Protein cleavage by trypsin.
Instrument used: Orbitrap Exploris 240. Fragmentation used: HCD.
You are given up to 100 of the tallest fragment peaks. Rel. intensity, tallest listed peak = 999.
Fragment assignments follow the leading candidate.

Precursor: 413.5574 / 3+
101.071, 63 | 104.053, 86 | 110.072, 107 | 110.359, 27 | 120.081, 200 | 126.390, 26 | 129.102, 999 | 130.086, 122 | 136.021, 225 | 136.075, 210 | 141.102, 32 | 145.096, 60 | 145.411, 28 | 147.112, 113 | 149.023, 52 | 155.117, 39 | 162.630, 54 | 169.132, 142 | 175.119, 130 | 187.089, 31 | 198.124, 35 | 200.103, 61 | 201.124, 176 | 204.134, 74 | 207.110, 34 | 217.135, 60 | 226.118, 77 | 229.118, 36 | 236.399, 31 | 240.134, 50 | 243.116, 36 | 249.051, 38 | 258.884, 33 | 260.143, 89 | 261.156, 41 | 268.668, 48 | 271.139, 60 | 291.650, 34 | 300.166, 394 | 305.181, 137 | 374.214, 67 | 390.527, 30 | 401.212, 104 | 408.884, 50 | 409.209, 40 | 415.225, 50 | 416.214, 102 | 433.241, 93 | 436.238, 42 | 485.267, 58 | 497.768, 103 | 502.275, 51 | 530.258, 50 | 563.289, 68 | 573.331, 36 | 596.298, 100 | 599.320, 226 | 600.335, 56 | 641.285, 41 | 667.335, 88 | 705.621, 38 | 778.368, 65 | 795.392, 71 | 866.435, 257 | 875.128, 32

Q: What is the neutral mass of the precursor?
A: 1237.650 Da. Working: subtract the proton mass 1.00728 from the m/z, then multiply by 3.

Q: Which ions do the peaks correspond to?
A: 129.102 is y1-H2O, 866.435 is y8, 136.075 is Imm-Y, 305.181 is y3, 130.086 is y1-NH3, 147.112 is y1, 497.768 is y9++, 416.214 is y4-NH3, 596.298 is y5, 433.241 is y4, 667.335 is y6, 104.053 is Imm-M, 204.134 is y2, 795.392 is y7, 563.289 is y10++, 778.368 is y7-NH3, 101.071 is Imm-Q, 271.139 is int AQA, 217.135 is a2, 415.225 is y4-H2O

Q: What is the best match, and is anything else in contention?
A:
  IMKAQAYQTGK | secure, 99%

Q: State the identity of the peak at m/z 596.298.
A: For m/z 596.298, the assignment is y5: the last 5 residues (YQTGK), charge 1+.

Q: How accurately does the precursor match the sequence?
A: Error in ppm: +1.2 (calculated m/z 413.5569).